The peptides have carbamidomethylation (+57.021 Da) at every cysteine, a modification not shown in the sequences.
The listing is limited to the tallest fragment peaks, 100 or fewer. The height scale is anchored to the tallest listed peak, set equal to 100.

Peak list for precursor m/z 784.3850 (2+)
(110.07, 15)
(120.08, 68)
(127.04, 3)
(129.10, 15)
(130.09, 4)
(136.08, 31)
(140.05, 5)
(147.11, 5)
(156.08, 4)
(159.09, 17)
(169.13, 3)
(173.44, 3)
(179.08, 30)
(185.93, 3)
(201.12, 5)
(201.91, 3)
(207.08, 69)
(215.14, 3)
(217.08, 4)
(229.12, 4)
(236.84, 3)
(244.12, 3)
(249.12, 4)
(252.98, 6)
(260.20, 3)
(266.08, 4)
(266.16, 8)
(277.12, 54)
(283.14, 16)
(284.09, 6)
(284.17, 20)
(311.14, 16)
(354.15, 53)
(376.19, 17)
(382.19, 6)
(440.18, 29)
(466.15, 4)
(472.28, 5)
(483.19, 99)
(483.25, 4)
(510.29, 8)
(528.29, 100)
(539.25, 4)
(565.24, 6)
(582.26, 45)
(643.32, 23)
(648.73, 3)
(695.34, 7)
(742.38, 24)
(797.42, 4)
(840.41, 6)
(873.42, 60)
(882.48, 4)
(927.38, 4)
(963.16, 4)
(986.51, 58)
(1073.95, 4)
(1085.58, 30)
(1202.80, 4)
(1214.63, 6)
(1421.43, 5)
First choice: [+43.0058]-YFEVIMVDPFHK
Confidence in the match: 90%
Elemental formula: C75H106N16O19S
Share of listed intensity explained: 81%
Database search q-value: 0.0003
From protein: Ribosomal protein L15 (NEMVEDRAFT_v1g194235, A7SWD4)
Position in protein: 129-140
Organism: Nematostella vectensis
Observed mass: 1566.755 Da
Order not shown by the fragments: P9-F10
Peak labels: 110.07: imm. H, 120.08: imm. F, 129.10: y1-H2O, 130.09: y1-NH3, 136.08: imm. Y, 147.11: y1, 179.08: a1, 201.12: internal-EV-CO, 207.08: b1, 229.12: internal-EV, 249.12: internal-FE-CO, 266.16: y2-H2O, 277.12: internal-FE, 284.17: y2, 354.15: b2, 376.19: internal-FEV, 382.19: internal-PFH, 483.19: b3, 510.29: y4-H2O, 528.29: y4, 582.26: b4, 643.32: y5, 695.34: b5, 742.38: y6, 873.42: y7, 986.51: y8, 1085.58: y9, 1214.63: y10

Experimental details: Organism: Nematostella vectensis. Protease: trypsin. Instrument and fragmentation method: Q Exactive, HCD.